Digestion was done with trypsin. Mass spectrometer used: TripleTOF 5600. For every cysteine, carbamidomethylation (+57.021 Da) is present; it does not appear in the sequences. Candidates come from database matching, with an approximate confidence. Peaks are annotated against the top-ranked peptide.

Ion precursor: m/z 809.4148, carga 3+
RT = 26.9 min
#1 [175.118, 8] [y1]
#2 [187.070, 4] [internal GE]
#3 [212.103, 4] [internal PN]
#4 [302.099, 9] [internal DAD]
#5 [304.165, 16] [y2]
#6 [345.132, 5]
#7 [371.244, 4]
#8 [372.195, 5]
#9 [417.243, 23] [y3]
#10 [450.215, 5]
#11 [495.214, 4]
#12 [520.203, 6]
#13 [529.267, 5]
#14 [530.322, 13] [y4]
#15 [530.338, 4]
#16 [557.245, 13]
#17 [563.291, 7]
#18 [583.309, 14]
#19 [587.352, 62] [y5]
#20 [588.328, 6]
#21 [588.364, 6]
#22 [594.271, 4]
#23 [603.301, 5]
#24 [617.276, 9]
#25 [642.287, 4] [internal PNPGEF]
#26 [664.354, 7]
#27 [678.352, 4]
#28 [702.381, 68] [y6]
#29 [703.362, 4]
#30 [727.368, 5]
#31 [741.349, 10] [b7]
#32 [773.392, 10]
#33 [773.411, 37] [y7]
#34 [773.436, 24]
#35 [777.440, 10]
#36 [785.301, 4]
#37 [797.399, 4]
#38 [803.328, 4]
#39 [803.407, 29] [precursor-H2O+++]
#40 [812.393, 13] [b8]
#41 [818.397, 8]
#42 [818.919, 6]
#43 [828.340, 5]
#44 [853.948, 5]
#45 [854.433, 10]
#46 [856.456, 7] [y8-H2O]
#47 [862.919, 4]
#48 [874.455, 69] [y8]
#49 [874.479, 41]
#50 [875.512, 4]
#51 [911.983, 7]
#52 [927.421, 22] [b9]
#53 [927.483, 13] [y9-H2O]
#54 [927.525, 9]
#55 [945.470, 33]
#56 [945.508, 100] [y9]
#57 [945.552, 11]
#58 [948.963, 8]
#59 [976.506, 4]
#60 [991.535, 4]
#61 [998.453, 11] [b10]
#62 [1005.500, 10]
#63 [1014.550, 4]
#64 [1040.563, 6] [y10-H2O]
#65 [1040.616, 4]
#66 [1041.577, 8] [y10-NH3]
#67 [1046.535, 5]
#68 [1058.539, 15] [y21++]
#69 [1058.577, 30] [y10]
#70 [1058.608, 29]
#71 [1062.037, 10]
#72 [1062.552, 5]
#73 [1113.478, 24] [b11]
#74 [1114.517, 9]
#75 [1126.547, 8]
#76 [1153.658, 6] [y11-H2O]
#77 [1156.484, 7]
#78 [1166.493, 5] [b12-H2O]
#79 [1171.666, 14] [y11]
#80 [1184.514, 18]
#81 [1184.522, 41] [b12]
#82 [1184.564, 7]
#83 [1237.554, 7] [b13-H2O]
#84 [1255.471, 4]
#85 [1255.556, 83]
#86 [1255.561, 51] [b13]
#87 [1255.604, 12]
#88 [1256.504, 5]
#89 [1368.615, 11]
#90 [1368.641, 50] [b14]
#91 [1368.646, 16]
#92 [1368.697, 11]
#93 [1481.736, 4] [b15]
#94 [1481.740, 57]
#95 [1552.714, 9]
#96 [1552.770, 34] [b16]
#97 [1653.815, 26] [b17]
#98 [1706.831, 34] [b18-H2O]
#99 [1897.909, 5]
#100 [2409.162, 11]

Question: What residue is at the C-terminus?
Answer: Arginine [R].

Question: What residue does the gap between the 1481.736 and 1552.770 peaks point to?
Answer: Between the peaks lies a gap of 71.034, matching alanine (A), for which the residue mass is 71.037.

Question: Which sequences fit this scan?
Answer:
1) VPNPGEFADADAALLATADGLLER, probability 98%

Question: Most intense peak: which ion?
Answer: m/z 945.508: y9, the last 9 residues (ATADGLLER), charge 1+.

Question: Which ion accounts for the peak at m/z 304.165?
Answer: m/z 304.165 = y2; the last 2 residues (ER), charge 1+.

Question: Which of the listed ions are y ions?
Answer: y1, y2, y3, y4, y5, y6, y7, y8, y9, y10, y11 and y21.

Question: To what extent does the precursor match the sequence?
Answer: Calculated m/z 809.4114 implies an error of +4.1 ppm.